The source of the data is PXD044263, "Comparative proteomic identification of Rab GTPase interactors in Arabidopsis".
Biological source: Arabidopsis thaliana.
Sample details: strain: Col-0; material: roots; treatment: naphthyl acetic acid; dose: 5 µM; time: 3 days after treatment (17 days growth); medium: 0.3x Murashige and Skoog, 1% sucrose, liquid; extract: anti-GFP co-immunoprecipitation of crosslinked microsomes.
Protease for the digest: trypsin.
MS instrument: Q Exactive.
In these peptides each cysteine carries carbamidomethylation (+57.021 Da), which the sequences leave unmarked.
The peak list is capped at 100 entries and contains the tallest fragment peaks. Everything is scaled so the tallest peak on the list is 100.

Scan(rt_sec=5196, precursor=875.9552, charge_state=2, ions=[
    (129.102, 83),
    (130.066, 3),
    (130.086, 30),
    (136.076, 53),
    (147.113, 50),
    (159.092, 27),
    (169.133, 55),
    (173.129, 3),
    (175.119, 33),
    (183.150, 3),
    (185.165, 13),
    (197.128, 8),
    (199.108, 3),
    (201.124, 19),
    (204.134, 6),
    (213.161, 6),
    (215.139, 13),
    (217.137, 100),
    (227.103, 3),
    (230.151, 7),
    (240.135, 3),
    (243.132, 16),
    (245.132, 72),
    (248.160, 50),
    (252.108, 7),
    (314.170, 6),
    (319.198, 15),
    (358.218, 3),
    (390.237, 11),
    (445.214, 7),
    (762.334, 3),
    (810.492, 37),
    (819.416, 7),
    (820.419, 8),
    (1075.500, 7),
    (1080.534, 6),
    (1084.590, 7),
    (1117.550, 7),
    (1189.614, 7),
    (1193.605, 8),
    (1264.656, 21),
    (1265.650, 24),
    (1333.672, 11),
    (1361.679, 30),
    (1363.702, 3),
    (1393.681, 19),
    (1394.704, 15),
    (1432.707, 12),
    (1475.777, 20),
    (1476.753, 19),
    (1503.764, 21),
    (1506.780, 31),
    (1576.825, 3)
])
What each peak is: y1-H2O (129.102) | y1-NH3 (130.086) | y1 (147.113) | internal LE-CO (215.139) | a2 (217.137) | y2-H2O (230.151) | internal LE (243.132) | b2 (245.132) | y2 (248.160) | internal LEA (314.170) | y3 (319.198) | b3 (358.218) | y4 (390.237) | internal MLEA (445.214) | y14²⁺ (819.416) | y9 (1080.534) | y10 (1193.605) | y11 (1264.656) | y11 isotope (1265.650) | b11 (1361.679) | y12 (1393.681) | b12 (1432.707) | b13 (1503.764) | y13 (1506.780)
Leading candidate: IMLEAIEREFEAATK [0.99]
Modified residues: none
Formula: C77H127N19O25S
Measured neutral mass: 1749.896 Da
Order not fixed by the main ion series: E7-E11